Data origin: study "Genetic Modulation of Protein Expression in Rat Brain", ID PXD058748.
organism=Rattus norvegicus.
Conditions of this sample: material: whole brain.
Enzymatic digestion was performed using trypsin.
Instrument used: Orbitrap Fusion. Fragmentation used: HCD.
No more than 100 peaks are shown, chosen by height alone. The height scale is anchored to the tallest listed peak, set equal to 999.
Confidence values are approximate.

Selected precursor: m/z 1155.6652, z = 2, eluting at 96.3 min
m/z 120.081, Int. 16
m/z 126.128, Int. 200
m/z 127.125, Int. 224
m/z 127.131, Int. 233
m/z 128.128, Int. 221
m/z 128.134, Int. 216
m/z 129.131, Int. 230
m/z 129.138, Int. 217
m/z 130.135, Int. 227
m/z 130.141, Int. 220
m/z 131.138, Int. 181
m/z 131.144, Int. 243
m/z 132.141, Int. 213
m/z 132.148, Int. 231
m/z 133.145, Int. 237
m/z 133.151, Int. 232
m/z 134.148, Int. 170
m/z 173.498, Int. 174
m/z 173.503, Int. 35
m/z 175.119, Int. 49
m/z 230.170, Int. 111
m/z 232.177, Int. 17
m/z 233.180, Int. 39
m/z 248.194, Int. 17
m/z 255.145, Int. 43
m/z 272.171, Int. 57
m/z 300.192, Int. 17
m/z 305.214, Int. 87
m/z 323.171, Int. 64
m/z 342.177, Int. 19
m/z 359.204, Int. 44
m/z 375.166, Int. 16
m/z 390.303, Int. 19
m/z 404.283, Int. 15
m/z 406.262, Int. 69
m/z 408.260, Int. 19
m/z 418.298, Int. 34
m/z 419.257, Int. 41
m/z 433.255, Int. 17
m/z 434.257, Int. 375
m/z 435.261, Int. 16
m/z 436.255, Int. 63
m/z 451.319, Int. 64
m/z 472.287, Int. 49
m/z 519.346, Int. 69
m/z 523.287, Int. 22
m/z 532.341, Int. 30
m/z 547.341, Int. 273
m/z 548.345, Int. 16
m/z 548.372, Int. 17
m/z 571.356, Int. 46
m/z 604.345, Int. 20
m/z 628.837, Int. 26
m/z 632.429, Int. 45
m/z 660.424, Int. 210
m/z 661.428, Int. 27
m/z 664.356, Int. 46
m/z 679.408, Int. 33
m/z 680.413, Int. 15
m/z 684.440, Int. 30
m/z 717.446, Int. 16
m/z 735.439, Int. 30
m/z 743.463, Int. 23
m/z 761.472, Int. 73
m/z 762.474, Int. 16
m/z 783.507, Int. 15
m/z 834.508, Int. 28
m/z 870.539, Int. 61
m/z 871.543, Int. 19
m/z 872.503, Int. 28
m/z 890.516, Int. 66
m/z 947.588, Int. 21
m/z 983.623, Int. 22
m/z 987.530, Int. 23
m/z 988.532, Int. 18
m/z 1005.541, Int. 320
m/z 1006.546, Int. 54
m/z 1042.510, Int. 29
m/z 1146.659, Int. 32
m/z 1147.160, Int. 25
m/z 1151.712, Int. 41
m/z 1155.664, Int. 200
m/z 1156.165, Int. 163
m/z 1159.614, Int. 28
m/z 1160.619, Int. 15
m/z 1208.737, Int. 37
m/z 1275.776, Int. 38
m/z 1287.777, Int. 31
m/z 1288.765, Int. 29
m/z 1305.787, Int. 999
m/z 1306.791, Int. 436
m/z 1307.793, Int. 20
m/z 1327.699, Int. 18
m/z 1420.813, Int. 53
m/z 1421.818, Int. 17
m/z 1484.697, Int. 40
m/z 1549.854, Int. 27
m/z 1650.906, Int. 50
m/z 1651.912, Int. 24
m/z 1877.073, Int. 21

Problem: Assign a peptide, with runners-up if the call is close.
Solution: [TMTpro]-ELLTEDPGPAISVLVLSPR (confidence 0.99)

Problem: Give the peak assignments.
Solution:
mz,ion
126.128,reporter
127.125,reporter
127.131,reporter
128.128,reporter
128.134,reporter
129.131,reporter
129.138,reporter
130.135,reporter
130.141,reporter
131.138,reporter
131.144,reporter
132.141,reporter
132.148,reporter
133.145,reporter
133.151,reporter
134.148,reporter
175.119,y_1
255.145,y_2-17
272.171,y_2
300.192,internal ISV
305.214,intact tag
323.171,internal PGPA
342.177,y_3-17
359.204,y_3
406.262,a_1
434.257,b_1
435.261,b_1+i
436.255,internal PGPAI
472.287,y_4
519.346,a_2
523.287,internal PGPAIS
547.341,b_2
548.345,b_2+i
571.356,y_5
632.429,a_3
660.424,b_3
661.428,b_3+i
684.440,y_6
743.463,b_4-18
761.472,b_4
762.474,b_4+i
783.507,y_7
870.539,y_8
871.543,y_8+i
872.503,b_5-18
890.516,b_5
983.623,y_9
987.530,b_6-18
988.532,b_6-18+i
1005.541,b_6
1006.546,b_6+i
1146.659,parent-18(2+)
1147.160,parent-18(2+)+i
1151.712,y_11
1155.664,parent(2+)
1156.165,parent(2+)+i
1159.614,b_8
1160.619,b_8+i
1208.737,y_12
1287.777,y_13-18
1305.787,y_13
1306.791,y_13+i
1307.793,y_13+2i
1327.699,b_10
1420.813,y_14
1421.818,y_14+i
1549.854,y_15
1650.906,y_16
1651.912,y_16+i
1877.073,y_18

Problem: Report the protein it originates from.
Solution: Cullin-9 (Cul9, A0A0G2K652), residues 1677 to 1695 (other genes whose proteins hold it: 1).

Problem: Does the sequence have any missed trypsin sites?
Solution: The peptide contains none.

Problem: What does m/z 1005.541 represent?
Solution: Identity of m/z 1005.541: b_6 - the first 6 residues (ELLTED), charge 1+.

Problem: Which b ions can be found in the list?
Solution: b1, b2, b3, b4, b5, b6, b8 and b10.